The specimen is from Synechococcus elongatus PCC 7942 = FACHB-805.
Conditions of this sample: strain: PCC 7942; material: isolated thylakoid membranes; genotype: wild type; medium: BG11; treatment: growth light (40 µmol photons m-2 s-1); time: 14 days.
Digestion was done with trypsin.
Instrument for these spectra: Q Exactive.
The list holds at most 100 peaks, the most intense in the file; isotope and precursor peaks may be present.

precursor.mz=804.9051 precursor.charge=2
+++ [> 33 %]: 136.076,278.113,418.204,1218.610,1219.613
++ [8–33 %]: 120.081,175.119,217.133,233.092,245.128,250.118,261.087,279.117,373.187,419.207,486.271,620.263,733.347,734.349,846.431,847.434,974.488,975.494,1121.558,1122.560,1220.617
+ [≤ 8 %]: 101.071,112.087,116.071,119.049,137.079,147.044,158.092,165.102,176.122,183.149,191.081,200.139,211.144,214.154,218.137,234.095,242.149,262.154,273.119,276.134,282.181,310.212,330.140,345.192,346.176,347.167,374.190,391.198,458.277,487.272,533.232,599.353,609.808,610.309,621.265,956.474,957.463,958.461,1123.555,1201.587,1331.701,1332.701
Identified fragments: 175.119 is y1 +R, 347.167 is y3 +GD, 418.204 is y4 +A, 533.232 is y5 +D, 620.263 is y6 +S, 733.347 is y7 +L, 846.431 is y8 +L, 974.488 is y9 +Q, 1121.558 is y10 +F, 1218.610 is y11 +P, 609.808 is y11^2, 1331.701 is y12 +L, 278.113 is b2 +YN, 391.198 is b3 +L, 158.092 is y1-NH3, 273.119 is y2-NH3, 330.140 is y3-NH3, 956.474 is y9-H2O, 957.463 is y9-NH3, 1201.587 is y11-NH3, 261.087 is b2-NH3, 373.187 is b3-H2O, 250.118 is a2, 183.149 is internal LP-CO, 211.144 is internal LP, 214.154 is internal QL-CO, 217.133 is internal PF-CO, 242.149 is internal QL, 245.128 is internal PF, 276.134 is internal FQ, 486.271 is internal LPFQ, 599.353 is internal PFQLL, 101.071 is imm Q, 112.087 is imm R-NH3, 120.081 is imm F, 136.076 is imm Y, 137.079 is imm Y isotope, 176.122 is y1 isotope, 218.137 is internal PF-CO isotope, 279.117 is b2 isotope, 374.190 is b3-H2O isotope, 419.207 is y4 isotope, 487.272 is internal LPFQ isotope, 610.309 is y11^2 isotope, 621.265 is y6 isotope, 734.349 is y7 isotope, 847.434 is y8 isotope, 958.461 is y9-NH3 isotope, 975.494 is y9 isotope, 1122.560 is y10 isotope, 1123.555 is y10 2nd isotope, 1219.613 is y11 isotope, 1220.617 is y11 2nd isotope, 1332.701 is y12 isotope
Ranked matches:
#1 YNLPFQLLSDAGDR: 99%
Theoretical neutral mass: 1607.7944 Da
Precursor error: +0.8 ppm
Matched intensity: 93%
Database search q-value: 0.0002
Protein match: thioredoxin-dependent peroxiredoxin (Synpcc7942_1942, Q31LU7)